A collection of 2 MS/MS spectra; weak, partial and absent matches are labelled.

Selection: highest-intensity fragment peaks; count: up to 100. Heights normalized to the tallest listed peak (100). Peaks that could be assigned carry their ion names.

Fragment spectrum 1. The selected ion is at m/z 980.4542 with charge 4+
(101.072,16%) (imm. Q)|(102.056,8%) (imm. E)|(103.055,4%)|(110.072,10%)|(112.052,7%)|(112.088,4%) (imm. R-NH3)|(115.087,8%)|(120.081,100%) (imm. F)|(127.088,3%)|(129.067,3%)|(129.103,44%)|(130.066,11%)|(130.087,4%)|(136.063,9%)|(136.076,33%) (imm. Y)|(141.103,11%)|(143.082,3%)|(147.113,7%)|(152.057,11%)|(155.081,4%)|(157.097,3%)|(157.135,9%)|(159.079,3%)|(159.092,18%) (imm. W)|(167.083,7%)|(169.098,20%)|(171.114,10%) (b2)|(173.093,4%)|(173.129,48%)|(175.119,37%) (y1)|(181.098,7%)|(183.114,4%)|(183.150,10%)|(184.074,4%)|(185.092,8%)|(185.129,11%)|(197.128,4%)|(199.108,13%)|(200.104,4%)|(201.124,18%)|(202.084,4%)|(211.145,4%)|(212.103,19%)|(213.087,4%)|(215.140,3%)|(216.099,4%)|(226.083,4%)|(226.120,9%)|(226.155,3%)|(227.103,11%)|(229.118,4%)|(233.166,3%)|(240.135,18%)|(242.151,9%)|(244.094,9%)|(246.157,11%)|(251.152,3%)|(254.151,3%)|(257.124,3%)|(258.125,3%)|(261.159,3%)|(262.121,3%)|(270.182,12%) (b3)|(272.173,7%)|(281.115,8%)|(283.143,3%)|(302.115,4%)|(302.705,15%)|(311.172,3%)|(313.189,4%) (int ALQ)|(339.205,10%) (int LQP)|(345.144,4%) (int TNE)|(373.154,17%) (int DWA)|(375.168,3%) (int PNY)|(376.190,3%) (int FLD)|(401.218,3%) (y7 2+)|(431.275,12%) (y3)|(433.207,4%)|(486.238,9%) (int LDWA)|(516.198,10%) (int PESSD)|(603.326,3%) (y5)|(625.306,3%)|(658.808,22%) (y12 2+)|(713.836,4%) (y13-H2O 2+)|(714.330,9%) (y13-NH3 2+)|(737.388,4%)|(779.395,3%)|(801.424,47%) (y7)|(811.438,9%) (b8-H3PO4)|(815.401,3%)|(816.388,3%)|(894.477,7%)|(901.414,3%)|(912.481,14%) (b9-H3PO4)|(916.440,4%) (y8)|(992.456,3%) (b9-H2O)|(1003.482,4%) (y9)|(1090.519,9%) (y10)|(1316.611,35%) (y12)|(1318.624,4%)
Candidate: LGVLS[Phospho]PDFTPNYTNEFLDWALQPESSDPTGDQKR at M+1 (0.65) / LGVLS[Phospho]PDFTPN[Deamidated]YTNEFLDWALQPESSDPTGDQKR (0.05) / LGVLS[Phospho]PDFTPNYTN[Deamidated]EFLDWALQPESSDPTGDQKR (0.05) / LGVLSPDFT[Phospho]PNYTNEFLDWALQPESSDPTGDQKR at M+1 (0.05)

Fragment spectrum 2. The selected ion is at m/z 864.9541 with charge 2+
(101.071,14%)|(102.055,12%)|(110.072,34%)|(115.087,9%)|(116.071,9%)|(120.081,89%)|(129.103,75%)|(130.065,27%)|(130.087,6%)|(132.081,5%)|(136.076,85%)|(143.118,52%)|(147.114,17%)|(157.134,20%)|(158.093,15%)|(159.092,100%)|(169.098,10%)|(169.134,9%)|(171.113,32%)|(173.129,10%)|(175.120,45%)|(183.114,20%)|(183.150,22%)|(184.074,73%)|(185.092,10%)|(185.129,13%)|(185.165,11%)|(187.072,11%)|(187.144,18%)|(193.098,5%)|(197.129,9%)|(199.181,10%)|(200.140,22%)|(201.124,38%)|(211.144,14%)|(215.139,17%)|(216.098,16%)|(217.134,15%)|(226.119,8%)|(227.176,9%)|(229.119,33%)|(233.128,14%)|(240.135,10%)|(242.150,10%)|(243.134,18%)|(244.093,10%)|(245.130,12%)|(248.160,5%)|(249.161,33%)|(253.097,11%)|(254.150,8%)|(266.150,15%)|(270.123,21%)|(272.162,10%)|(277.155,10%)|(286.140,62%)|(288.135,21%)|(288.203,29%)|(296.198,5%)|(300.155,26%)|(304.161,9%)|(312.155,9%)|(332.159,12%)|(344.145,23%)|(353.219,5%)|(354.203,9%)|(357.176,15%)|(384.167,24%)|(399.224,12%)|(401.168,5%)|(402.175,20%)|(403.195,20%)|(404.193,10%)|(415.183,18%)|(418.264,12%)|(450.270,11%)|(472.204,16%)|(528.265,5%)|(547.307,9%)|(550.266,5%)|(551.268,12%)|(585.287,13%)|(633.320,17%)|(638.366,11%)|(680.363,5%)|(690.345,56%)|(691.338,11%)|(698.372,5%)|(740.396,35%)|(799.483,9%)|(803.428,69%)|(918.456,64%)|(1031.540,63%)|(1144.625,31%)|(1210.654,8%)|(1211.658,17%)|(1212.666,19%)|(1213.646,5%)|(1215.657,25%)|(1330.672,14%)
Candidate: no peptide assigned

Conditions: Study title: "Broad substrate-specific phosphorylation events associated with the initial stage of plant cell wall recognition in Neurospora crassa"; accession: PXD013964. Organism: Neurospora crassa. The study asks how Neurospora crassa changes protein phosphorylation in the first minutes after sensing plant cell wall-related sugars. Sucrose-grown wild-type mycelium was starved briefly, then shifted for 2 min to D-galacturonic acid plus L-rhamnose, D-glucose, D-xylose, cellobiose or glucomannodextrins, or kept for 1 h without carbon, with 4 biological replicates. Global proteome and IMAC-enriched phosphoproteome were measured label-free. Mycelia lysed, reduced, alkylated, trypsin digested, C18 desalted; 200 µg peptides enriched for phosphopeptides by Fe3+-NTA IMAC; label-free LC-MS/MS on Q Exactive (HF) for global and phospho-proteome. Digest: trypsin.